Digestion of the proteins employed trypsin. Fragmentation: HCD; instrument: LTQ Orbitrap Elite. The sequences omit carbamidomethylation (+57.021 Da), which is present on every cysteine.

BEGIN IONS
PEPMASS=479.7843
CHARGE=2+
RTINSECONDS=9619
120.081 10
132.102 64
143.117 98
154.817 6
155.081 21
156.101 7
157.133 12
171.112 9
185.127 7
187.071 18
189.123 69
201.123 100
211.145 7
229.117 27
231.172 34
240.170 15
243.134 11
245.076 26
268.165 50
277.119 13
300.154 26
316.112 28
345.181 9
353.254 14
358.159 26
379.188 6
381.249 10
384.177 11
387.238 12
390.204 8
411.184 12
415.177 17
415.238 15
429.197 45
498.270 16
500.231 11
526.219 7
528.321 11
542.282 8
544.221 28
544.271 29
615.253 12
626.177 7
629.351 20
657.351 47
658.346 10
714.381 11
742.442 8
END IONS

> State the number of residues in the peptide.
Residues: 9.

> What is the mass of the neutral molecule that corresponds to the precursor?
957.554 Da; that is (m/z − 1.00728) times 2.

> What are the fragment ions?
132.102 y1 +I, 189.123 y2 +G, 211.145 b2 +IP, 268.165 b3 +G, 381.249 b4 +I, 528.321 b5 +F, 657.351 b6 +E, 171.112 y2-H2O, 240.170 a3, 353.254 a4, 300.154 ELG internal, 390.204 IFE internal, 120.081 immonium F

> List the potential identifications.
{"IPGIFELGI": "99%"}

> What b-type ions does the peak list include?
b2, b3, b4, b5 and b6.

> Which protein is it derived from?
Complement component C8 beta chain (C8B, P07358), residues 260 to 268.